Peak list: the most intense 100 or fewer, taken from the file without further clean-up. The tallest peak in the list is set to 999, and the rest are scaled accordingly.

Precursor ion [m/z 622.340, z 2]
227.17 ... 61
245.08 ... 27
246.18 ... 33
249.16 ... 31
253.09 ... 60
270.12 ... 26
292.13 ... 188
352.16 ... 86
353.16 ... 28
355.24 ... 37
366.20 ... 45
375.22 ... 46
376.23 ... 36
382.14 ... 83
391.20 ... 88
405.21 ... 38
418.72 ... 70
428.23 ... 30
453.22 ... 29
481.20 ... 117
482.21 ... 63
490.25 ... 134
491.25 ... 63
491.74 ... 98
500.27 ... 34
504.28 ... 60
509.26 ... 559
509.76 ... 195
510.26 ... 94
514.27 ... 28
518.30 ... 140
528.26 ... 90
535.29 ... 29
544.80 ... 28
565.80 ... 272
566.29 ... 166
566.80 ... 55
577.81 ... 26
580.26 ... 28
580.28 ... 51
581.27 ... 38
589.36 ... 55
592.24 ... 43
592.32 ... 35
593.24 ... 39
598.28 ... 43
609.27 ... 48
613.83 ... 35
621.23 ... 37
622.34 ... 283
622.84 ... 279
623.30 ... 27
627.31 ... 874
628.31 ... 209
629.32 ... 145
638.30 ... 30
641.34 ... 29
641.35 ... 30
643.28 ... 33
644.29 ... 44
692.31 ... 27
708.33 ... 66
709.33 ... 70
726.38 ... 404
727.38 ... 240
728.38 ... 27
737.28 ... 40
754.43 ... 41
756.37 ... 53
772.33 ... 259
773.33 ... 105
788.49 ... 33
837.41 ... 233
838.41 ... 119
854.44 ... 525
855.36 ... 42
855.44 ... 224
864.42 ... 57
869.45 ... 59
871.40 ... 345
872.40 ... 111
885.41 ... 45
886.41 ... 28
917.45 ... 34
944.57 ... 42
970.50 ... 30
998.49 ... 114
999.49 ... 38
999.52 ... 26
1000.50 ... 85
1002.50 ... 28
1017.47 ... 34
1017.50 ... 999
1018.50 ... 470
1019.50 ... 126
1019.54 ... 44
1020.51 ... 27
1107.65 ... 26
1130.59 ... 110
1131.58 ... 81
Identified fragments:
| m/z | ion |
|---|---|
| 1017.50 | y8 |
| 627.31 | y5 |
| 509.26 | y8^2 |
| 854.44 | y7 |
| 1018.50 | y8 isotope |
| 726.38 | y6 |
| 622.34 | precursor^2 |
| 622.84 | precursor^2 isotope |
| 565.80 | y9^2 |
| 727.38 | y6 isotope |
| 837.41 | y7-NH3 |
| 855.44 | y7 isotope |
| 628.31 | y5 isotope |
| 509.76 | y8^2 isotope |
| 292.13 | int. YQ |
| 629.32 | y5 2nd isotope |
| 518.30 | b4 |
| 490.25 | y4 |
| 1019.50 | y8 2nd isotope |
| 838.41 | y7-NH3 isotope |
| 481.20 | int. VHDE |
| 998.49 | b8 |
| 1130.59 | y9 |
| 510.26 | y8^2 2nd isotope |
| 528.26 | int. YQVH |
| 391.20 | int. YQV |
| 352.16 | int. VHD |
| 382.14 | int. HDE |
| 1131.58 | y9 isotope |
| 418.72 | y7-H2O^2 |
| 482.21 | int. VHDE isotope |
| 504.28 | int. IYQV |
| 869.45 | b7 |
| 375.22 | y3 |
| 754.43 | b6 |
| 405.21 | int. IYQ |
| 999.49 | b8 isotope |
| 613.83 | precursor-NH3^2 |
| 246.18 | y2 |
| 970.50 | a8 |
| 353.16 | int. VHD isotope |
| 245.08 | int. DE |
| 728.38 | y6 2nd isotope |
| 1020.51 | y8 3rd isotope |
Possible identities:
1. IIYQVHDEVK | almost certain, 99%
Modified residues: none
Chemical formula: C57H90N14O17
Calculated monoisotopic mass: 1242.6608 Da
Precursor neutral mass: 1242.665 Da
Order not shown by the fragments: V9-K10

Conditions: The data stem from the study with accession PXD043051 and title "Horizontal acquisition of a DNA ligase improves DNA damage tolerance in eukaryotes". The origin of the sample is Adineta vaga. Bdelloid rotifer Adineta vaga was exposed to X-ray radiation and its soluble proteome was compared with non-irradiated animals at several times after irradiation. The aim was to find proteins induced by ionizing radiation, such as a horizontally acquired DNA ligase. Conditions of this sample: material: whole animal soluble protein extract. The proteins underwent trypsin digestion. Analysis was carried out on timsTOF Pro.